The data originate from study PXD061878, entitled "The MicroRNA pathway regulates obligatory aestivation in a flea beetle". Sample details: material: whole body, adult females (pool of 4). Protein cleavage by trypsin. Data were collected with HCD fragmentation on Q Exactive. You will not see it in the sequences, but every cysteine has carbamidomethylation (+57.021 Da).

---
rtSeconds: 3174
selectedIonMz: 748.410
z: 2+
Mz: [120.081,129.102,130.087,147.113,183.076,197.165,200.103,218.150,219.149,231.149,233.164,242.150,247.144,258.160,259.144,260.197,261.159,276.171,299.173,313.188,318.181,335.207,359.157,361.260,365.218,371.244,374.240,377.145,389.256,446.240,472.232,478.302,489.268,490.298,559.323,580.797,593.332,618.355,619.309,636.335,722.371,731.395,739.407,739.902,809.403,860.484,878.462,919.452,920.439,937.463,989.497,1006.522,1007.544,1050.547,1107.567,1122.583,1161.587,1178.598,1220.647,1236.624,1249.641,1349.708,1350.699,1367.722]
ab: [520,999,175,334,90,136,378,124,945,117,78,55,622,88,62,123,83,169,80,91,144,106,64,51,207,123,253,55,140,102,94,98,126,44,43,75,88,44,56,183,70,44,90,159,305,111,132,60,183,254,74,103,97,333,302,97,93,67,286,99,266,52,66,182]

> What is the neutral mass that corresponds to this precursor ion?
1494.805 Da, obtained as 2 × (m/z − 1.00728).

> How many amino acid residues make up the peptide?
Length: 12 residues.

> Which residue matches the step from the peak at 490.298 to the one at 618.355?
The separation is 128.057, consistent with glutamine (Q) at residue mass 128.059.

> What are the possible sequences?
KFLTQEIFDNLK, almost certain, 99%

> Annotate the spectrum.
  120.081 F immonium
  129.102 y1-H2O
  130.087 y1-NH3
  147.113 y1
  233.164 int. FL-CO
  258.160 b2-H2O
  259.144 b2-NH3
  260.197 y2
  261.159 int. FL
  276.171 b2
  359.157 int. TQE
  361.260 a3
  371.244 b3-H2O
  374.240 y3
  377.145 int. FDN
  389.256 b3
  489.268 y4
  490.298 b4
  618.355 b5
  619.309 y5-NH3
  636.335 y5
  739.407 parent-H2O++
  739.902 parent-NH3++
  860.484 b7
  878.462 y7
  989.497 y8-NH3
  1006.522 y8
  1107.567 y9
  1122.583 b9
  1220.647 y10
  1236.624 b10
  1349.708 b11
  1350.699 y11-NH3
  1367.722 y11
Likely also present: FVAQLQSEDIFAK (2+), giving y2 218.150, b2 247.144, b3 318.181, y3 365.218, b4 446.240, y4 478.302, b5 559.323, y5 593.332, y6 722.371, y7 809.403, y8 937.463, y9 1050.547, y10 1178.598, y11 1249.641